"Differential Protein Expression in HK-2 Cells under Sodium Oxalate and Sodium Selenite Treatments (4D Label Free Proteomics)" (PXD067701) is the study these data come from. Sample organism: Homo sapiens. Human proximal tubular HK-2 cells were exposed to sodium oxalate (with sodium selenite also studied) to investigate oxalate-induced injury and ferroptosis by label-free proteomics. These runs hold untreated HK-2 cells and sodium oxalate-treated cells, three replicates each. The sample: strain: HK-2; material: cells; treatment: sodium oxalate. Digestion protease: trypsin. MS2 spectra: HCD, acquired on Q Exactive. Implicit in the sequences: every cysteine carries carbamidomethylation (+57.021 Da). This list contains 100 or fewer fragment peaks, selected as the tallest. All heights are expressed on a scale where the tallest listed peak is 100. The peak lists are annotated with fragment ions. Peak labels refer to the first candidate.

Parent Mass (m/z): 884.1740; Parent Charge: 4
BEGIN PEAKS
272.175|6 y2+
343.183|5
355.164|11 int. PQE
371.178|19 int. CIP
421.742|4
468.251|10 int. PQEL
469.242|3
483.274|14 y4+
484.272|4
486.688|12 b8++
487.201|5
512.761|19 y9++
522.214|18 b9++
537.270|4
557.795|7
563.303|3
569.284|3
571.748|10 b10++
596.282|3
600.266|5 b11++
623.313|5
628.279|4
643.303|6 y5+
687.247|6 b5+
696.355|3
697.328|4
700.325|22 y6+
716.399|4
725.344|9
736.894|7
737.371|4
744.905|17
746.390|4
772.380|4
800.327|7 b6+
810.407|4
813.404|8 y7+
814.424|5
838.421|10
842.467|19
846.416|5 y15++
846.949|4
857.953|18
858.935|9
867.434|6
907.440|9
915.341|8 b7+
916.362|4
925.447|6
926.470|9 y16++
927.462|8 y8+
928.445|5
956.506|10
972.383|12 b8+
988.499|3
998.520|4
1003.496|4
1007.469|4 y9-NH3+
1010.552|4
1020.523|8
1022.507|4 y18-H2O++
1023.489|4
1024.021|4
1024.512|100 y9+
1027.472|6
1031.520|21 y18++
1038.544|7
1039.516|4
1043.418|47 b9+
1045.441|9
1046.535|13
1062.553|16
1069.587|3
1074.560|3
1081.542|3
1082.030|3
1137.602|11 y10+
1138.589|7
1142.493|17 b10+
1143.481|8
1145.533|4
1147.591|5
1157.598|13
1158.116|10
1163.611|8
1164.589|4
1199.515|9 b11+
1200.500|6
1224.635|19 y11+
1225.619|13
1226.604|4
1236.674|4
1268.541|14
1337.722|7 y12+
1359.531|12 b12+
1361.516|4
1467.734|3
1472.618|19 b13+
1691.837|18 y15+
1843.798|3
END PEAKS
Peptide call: HQCTCIDGAVGCIPLCPQELSLPNLGCPNPR (firm, 99%)
Modifications: only the fixed ones | Calculated monoisotopic mass: 3532.6142 Da | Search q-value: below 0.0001 | Species: Homo sapiens | Neutral mass: 3532.667 Da